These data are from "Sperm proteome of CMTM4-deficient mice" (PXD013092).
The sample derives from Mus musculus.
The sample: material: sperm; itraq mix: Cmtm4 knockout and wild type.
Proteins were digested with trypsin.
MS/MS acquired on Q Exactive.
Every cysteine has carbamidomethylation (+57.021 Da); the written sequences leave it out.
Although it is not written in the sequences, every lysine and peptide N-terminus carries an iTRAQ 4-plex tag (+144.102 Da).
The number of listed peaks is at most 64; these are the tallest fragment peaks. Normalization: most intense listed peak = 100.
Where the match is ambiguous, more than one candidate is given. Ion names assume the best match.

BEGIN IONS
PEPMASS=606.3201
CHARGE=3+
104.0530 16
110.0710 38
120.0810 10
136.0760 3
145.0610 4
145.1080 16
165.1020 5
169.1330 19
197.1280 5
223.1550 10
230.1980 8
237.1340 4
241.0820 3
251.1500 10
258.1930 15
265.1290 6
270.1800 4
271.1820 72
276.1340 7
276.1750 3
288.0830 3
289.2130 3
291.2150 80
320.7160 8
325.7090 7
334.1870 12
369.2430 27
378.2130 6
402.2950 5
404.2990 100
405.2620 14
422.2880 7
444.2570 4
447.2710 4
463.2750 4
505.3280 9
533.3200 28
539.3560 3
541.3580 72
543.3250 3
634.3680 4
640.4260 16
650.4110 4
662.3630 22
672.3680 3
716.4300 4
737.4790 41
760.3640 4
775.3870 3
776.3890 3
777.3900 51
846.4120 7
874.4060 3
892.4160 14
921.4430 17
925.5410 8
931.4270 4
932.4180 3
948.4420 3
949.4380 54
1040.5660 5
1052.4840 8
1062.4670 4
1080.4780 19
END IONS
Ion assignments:
104.05,immonium M
110.07,immonium H
120.08,immonium F
145.11,whole tag
169.13,int(PV-CO)
197.13,int(PV)
223.16,int(HL-CO)
230.20,a1
237.13,int(VH)
251.15,int(HL)
258.19,b1
271.18,y3++
276.13,int(FQ)
288.08,int(DN(+0.98)G)
291.22,y1
320.72,y4++
334.19,int(PVH)
369.24,y5++
404.30,y2
405.26,b2
447.27,int(PVHL)
463.28,y7++
505.33,a3
533.32,b3
541.36,y3
634.37,a4
640.43,y4
662.36,b4
737.48,y5
760.36,b5-NH3
777.39,b5
874.41,b6-H2O
892.42,b6
921.44,a7
925.54,y7
931.43,b7-H2O
932.42,b7-NH3
949.44,b7
1040.57,y8
1052.48,a8
1062.47,b8-H2O
1080.48,b8
Matches: {"LFQEDN(+0.98)GMPVHLK": "99%"}
Formula: C76[13C]6H129N19[15N]2O23S
Mass error: -2.7 ppm
Explained intensity: 90%
Bond coverage: 12 of 12
Protein match: Cytochrome c oxidase subunit 7A2, mitochondrial (Cox7a2, P48771)
Species: Mus musculus
Observed mass: 1815.938 Da
Residues the ladder does not order: none